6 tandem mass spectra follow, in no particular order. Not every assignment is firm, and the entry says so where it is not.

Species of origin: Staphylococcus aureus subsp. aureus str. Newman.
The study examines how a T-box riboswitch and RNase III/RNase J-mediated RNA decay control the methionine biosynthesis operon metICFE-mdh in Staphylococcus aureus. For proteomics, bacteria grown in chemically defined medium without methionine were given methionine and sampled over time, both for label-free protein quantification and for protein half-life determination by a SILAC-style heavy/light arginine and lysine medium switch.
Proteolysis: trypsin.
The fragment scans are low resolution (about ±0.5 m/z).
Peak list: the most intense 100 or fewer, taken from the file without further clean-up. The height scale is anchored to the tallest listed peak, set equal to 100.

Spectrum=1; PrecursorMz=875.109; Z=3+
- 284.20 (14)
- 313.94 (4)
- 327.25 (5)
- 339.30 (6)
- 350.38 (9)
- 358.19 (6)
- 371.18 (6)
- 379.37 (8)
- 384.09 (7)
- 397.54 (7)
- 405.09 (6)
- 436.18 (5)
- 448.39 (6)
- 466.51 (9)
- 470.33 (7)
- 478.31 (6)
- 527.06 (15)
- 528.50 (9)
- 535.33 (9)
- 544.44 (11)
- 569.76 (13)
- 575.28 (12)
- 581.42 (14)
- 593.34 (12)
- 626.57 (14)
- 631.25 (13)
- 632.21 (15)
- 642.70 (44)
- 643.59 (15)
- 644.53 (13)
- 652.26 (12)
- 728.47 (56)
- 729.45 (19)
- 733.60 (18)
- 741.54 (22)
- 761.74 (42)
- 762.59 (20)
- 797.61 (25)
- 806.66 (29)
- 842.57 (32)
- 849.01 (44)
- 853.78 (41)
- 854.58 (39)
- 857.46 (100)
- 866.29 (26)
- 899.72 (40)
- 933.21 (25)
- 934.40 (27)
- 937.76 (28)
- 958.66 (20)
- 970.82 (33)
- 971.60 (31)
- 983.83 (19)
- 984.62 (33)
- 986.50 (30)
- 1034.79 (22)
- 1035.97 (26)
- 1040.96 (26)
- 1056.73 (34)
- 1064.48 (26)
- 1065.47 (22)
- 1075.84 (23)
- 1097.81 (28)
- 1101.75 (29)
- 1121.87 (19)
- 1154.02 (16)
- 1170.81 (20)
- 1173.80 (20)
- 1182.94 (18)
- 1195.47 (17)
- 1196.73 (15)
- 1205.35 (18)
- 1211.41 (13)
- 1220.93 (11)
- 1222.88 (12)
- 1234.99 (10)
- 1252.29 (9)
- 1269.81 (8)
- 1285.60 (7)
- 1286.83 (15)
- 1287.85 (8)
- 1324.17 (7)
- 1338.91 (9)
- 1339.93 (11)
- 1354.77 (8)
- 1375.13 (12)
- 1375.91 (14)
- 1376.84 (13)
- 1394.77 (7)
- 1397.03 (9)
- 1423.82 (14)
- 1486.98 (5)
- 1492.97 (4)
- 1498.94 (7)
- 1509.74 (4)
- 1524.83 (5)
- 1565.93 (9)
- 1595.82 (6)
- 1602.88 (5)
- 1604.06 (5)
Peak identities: 371.18 is y3 +GER[Label:13C(6)15N(4)], 631.25 is y5 +PY, 728.47 is y6 +P, 842.57 is y7 +N, 899.72 is y8 +G, 1196.73 is y11 +ALI, 761.74 is y14++ +EPV, 934.40 is y17++ +DTE, 1097.81 is y20++ +LTI, 1205.35 is y22++ +NT, 1498.94 is b14, 806.66 is b15++ +L, 797.61 is b15-H2O++, 1211.41 is b23-H2O++, 729.45 is y6 isotope
Assignment: DVNTLTIDTEEPVALIGNPPYGER[Label:13C(6)15N(4)]
ID confidence: 0.99
Also possible: none
Intensity explained: 21%
Organism: Staphylococcus aureus

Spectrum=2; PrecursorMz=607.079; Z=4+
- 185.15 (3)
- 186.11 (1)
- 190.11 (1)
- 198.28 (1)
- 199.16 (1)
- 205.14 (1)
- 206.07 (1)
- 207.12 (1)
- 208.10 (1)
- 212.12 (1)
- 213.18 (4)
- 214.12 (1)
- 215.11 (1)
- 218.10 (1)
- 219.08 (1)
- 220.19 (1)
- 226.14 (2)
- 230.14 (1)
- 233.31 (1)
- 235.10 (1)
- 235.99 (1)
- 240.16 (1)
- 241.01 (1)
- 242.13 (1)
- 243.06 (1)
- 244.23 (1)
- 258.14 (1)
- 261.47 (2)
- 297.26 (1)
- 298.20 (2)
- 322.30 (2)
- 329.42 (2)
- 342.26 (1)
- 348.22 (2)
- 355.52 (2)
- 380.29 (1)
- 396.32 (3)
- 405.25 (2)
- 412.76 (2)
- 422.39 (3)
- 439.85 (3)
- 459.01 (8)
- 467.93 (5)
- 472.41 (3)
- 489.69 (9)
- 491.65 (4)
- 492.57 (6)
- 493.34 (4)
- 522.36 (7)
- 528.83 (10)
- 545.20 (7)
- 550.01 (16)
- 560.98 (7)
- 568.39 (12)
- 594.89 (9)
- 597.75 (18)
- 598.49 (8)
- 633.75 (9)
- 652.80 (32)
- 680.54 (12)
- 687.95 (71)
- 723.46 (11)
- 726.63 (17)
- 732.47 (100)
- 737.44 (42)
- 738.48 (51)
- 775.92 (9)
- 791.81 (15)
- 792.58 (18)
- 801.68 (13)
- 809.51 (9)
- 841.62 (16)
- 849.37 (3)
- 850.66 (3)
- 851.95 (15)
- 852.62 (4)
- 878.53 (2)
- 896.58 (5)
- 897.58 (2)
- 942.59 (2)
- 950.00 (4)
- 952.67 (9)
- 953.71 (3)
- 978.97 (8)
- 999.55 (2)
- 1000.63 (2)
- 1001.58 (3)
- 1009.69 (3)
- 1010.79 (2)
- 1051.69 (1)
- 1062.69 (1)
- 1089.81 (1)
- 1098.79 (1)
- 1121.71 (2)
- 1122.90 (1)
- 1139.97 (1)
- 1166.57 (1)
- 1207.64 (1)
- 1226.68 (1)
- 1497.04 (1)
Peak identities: 422.39 is y3 +TK[Label:13C(6)15N(2)]R[Label:13C(6)15N(4)], 261.47 is y4++ +V, 550.01 is y9++, 687.95 is y11++ +FE, 459.01 is y11+++, 737.44 is y12++ +V, 801.68 is y13++ +Q, 851.95 is y14++ +T, 568.39 is y14+++, 950.00 is y16++ +PV, 633.75 is y16+++, 978.97 is y17++ +G, 652.80 is y17+++, 738.48 is y19+++ +EQ, 213.18 is b2 +VI, 723.46 is b7, 952.67 is b9 +TQ, 792.58 is y13-H2O++, 528.83 is y13-H2O+++, 732.47 is y19-H2O+++, 953.71 is b9 isotope
Assignment: VIEQGPVTQVFENPQHTVTK[Label:13C(6)15N(2)]R[Label:13C(6)15N(4)]
ID confidence: 0.99
Also possible: none
Intensity explained: 64%
Organism: Staphylococcus aureus

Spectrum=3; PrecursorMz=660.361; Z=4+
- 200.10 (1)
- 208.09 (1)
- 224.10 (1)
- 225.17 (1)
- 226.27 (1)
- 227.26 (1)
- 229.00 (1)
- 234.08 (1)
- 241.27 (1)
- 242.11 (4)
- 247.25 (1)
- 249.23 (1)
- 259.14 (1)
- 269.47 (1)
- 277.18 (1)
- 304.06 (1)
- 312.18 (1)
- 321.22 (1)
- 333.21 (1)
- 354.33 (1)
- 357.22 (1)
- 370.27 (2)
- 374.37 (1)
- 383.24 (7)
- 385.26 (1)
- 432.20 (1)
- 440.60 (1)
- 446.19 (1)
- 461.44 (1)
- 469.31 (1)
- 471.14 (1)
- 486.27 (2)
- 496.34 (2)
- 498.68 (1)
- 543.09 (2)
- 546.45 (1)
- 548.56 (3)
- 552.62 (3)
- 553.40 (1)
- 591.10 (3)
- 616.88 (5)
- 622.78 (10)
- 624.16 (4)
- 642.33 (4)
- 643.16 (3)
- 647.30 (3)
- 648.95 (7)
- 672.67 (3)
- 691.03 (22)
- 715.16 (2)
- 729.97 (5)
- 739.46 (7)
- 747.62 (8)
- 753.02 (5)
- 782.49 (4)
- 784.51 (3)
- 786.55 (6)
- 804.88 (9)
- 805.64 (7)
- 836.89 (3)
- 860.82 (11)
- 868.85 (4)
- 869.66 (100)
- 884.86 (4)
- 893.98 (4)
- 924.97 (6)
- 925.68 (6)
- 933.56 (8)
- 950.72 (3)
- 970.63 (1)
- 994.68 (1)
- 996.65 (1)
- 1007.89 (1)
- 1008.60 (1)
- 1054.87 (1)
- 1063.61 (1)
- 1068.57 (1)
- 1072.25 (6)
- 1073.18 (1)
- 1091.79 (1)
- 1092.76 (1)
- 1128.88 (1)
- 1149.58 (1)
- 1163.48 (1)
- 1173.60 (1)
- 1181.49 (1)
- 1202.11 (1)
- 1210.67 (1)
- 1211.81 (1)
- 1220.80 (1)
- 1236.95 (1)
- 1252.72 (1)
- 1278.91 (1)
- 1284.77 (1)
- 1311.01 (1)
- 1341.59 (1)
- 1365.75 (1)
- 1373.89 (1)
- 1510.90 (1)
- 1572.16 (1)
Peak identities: 383.24 is y3 +PTR[Label:13C(6)15N(4)], 496.34 is y4 +L, 739.46 is y6 +DQ, 591.10 is y10++, 647.30 is y11++ +L, 729.97 is b12++, 786.55 is b13++ +L, 836.89 is b14++ +T, 893.98 is b15++ +N, 950.72 is b16++ +L, 1072.25 is b18++ +DQ
Assignment: YILGQDK[Label:13C(6)15N(2)]YQVELLTNLDQLPTR[Label:13C(6)15N(4)]
ID confidence: 0.90
Also possible: none
Intensity explained: 14%
Organism: Staphylococcus aureus

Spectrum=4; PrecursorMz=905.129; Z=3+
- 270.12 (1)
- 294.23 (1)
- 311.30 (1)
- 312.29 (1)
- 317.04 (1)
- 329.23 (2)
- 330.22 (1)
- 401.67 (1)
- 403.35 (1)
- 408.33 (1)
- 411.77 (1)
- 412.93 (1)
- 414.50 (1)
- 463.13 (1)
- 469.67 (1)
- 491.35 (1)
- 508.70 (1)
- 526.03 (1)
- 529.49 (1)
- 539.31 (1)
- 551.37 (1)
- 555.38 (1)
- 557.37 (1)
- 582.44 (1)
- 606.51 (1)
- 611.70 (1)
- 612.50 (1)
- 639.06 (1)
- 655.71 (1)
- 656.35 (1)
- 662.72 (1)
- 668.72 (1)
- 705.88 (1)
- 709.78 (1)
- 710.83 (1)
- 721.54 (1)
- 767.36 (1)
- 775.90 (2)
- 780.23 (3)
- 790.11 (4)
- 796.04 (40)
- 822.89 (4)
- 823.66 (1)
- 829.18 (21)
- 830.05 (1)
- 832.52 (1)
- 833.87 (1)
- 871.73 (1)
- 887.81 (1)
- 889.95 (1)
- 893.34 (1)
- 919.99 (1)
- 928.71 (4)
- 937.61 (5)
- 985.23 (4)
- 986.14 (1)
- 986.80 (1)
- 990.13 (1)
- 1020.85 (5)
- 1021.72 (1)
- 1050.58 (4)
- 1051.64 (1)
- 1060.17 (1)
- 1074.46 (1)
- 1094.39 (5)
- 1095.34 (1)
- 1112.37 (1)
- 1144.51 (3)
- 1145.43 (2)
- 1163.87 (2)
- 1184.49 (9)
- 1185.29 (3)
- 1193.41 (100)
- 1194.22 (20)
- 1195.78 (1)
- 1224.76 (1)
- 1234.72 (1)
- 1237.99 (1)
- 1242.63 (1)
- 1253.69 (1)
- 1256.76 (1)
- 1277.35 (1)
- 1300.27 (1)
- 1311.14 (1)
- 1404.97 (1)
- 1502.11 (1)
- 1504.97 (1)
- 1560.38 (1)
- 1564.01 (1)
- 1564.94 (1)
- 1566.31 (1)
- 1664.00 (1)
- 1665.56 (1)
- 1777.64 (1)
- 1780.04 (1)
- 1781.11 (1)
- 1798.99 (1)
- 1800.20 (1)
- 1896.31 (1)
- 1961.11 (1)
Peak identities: 937.61 is y8, 1050.58 is y9 +I, 780.23 is y14++, 928.71 is y16++ +C[Carbamidomethyl]H, 985.23 is y17++ +I, 1020.85 is y18++ +A, 1094.39 is y19++ +F, 1144.51 is y20++ +T, 1193.41 is y21++ +P, 796.04 is y21+++, 829.18 is y22+++ +V, 329.23 is b3 +NDV, 775.90 is b14++, 1184.49 is y21-H2O++ or a11, 1051.64 is y9 isotope
Assignment: NDVPTFAIC[Carbamidomethyl]HGPQILIDTDDLK[Label:13C(6)15N(2)]GR[Label:13C(6)15N(4)]
ID confidence: 0.99
Also possible: none
Intensity explained: 71%
Organism: Staphylococcus aureus

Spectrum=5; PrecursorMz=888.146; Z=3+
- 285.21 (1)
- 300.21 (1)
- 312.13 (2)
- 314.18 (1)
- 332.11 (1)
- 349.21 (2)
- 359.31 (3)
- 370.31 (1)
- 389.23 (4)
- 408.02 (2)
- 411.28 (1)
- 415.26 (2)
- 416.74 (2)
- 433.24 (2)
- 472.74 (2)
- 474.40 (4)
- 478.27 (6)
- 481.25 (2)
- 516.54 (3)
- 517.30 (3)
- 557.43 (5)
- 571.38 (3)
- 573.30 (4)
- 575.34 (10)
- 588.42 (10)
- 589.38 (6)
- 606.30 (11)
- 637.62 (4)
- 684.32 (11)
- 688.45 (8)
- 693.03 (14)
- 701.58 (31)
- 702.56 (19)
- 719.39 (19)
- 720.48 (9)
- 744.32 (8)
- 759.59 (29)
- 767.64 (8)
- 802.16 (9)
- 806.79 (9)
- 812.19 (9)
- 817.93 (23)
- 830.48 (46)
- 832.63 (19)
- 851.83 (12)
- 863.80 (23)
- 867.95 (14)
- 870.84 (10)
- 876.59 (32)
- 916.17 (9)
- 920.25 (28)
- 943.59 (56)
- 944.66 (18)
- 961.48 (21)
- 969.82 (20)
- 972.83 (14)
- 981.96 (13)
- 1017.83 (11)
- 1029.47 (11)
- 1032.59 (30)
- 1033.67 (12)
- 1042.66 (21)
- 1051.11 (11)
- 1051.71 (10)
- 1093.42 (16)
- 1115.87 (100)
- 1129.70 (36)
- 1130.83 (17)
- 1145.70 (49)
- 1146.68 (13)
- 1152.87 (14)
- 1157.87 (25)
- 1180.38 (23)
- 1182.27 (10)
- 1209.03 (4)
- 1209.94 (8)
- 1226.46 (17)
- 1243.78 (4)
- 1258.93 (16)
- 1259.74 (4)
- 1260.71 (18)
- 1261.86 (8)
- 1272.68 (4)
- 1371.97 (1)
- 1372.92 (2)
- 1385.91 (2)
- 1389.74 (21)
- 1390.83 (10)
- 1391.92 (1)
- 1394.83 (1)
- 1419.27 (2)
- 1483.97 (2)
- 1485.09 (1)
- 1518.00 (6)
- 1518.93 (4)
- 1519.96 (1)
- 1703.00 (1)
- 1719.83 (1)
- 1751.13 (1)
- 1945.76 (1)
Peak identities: 359.31 is y3 +LVK, 474.40 is y4 +D, 588.42 is y5 +N, 701.58 is y6 +L, 830.48 is y7 +E, 943.59 is y8 +L, 1042.66 is y9 +V, 1129.70 is y10 +S, 1260.71 is y11 +M, 1389.74 is y12 +E, 1518.00 is y13 +K, 759.59 is y13++, 916.17 is y16++ +EAI, 1093.42 is y19++ +QII, 1157.87 is y20++ +E, 1226.46 is y21++ +H, 817.93 is y21+++, 349.21 is b3 +[Delta:H(2)C(2)]-ANH, 478.27 is b4 +E, 606.30 is b5 +Q, 719.39 is b6 +I, 416.74 is b7++ +I, 961.48 is b8 +E, 481.25 is b8++, 1032.59 is b9 +A, 1145.70 is b10 +I, 573.30 is b10++, 637.62 is b11++ +K, 767.64 is b13++ +EM, 1719.83 is b15 +SV, 981.96 is b17++ +LE, 1152.87 is b20++ +LND, 1209.03 is b21++ +L, 1258.93 is b22++ +V, 571.38 is y5-NH3, 1243.78 is y11-NH3, 693.03 is b12-H2O++, 802.16 is b14-H2O++, 851.83 is y15++ or b15-H2O++, 972.83 is y17++ or b17-H2O++, 702.56 is y6 isotope, 720.48 is b6 isotope, 944.66 is y8 isotope, 1033.67 is b9 isotope, 1130.83 is y10 isotope, 1146.68 is b10 isotope, 1261.86 is y11 isotope, 1390.83 is y12 isotope, 1518.93 is y13 isotope
Assignment: [Delta:H(2)C(2)]-ANHEQIIEAIKEMSVLELNDLVK
ID confidence: 0.65
Also possible: none of these, probability 0.35

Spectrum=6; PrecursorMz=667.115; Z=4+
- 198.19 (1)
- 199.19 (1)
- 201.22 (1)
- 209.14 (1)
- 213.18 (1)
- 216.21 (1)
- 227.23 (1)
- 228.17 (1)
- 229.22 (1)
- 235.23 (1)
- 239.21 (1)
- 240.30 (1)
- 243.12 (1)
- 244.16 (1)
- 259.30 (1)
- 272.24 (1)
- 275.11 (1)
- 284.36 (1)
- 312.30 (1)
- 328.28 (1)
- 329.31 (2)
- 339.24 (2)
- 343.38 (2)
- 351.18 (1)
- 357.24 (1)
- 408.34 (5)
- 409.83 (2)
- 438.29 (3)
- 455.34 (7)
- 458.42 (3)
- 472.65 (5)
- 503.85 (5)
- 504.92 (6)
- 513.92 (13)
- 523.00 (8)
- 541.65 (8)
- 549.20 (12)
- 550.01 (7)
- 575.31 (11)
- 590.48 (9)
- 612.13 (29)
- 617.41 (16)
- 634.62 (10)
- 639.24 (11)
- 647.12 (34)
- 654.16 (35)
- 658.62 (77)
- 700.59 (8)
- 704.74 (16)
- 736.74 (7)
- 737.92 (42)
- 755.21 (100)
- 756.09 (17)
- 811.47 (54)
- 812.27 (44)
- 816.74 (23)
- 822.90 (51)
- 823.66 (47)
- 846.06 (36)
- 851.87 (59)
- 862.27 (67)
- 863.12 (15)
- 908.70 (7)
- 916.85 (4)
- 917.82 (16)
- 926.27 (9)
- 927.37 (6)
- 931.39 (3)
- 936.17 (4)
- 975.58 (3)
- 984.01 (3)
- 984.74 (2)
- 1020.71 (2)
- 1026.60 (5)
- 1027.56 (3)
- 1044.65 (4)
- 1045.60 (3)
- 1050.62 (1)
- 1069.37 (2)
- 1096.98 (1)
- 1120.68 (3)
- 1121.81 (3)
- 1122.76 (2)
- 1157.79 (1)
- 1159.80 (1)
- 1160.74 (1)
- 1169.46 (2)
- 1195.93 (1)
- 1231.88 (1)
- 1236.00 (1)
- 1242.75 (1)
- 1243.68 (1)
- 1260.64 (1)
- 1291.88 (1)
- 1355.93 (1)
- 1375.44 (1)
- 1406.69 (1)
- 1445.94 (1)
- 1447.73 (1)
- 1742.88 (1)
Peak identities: 590.48 is y9++, 704.74 is y11++ +DL, 755.21 is y12++ +T, 503.85 is y12+++, 811.47 is y13++ +L, 541.65 is y13+++, 862.27 is y14++ +T, 575.31 is y14+++, 926.27 is y15++ +Q, 984.01 is y16++ +D, 736.74 is y18+++ +EL, 822.90 is y20+++ +KE, 851.87 is y21+++ +S, 329.31 is b3 +ISK, 700.59 is b6 +EEL, 408.34 is b7++ +D, 1044.65 is b9 +QT, 523.00 is b9++, 917.82 is y15-NH3++, 513.92 is b9-H2O++, 612.13 is y15-NH3+++ or y15-H2O+++, 647.12 is y10++ or b16+++
Assignment: ISKEELDQTLTDLHKE[Carbamidomethyl]NLLLQK
ID confidence: 0.25
Also possible: ISKEELDQTLTDLHK[Carbamidomethyl]ENLLLQK, probability 0.25; ISKEELDQTLTDLH[Carbamidomethyl]KENLLLQK, probability 0.20; none of these, probability 0.30